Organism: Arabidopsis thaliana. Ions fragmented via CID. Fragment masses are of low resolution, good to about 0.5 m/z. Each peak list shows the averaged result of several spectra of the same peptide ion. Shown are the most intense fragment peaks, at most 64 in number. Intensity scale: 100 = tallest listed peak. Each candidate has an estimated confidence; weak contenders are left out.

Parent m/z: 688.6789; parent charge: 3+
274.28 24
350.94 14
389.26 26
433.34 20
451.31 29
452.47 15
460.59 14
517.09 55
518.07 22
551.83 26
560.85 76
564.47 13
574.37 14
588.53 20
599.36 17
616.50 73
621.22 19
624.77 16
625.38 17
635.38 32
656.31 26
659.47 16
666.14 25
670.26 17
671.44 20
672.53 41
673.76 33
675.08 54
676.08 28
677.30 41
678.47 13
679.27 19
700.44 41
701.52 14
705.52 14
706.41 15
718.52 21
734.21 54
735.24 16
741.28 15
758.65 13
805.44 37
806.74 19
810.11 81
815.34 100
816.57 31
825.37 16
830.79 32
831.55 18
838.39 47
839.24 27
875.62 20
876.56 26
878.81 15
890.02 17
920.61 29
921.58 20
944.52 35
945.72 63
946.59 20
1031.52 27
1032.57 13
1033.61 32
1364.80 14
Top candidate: (itraq8)-QC(cam)LVDLSEDPDVDVR
Estimated confidence: 0.99
Modifications: an iTRAQ 8-plex tag on the N-terminus and carbamidomethylation on C2 | Intensity explained: 42% | Cleavages seen: 11 of 14 | Protein match: Serine/threonine-protein phosphatase 2A 65 kDa regulatory subunit A alpha isoform (PP2AA1, Q38845) | Order taken from the database: C2-L3, P10-V12
Explained peaks:
274.28 24 y_2+
350.94 14 y_6++
389.26 26 y_3+
433.34 20 b_1+
451.31 29 n/a
452.47 15 n/a
460.59 14 n/a
517.09 55 n/a
518.07 22 n/a
551.83 26 b_7-H2O++
560.85 76 b_7++
564.47 13 n/a
574.37 14 n/a
588.53 20 n/a
599.36 17 n/a
616.50 73 b_8-H2O++
621.22 19 n/a
624.77 16 n/a
625.38 17 b_8++
635.38 32 n/a
656.31 26 n/a
659.47 16 n/a
666.14 25 n/a
670.26 17 n/a
671.44 20 n/a
672.53 41 n/a
673.76 33 n/a
675.08 54 n/a
676.08 28 n/a
677.30 41 n/a
678.47 13 n/a
679.27 19 n/a
700.44 41 y_6+
701.52 14 y_6+ M+1
705.52 14 n/a
706.41 15 b_3+
718.52 21 n/a
734.21 54 n/a
735.24 16 n/a
741.28 15 n/a
758.65 13 n/a
805.44 37 b_4+
806.74 19 n/a
810.11 81 n/a
815.34 100 y_7+
816.57 31 n/a
825.37 16 n/a
830.79 32 n/a
831.55 18 n/a
838.39 47 b_12++
839.24 27 n/a
875.62 20 n/a
876.56 26 n/a
878.81 15 n/a
890.02 17 n/a
920.61 29 b_5+
921.58 20 b_5+ M+1
944.52 35 y_8+
945.72 63 b_14++
946.59 20 n/a
1031.52 27 y_9+
1032.57 13 y_9+ M+1
1033.61 32 b_6+
1364.80 14 b_9+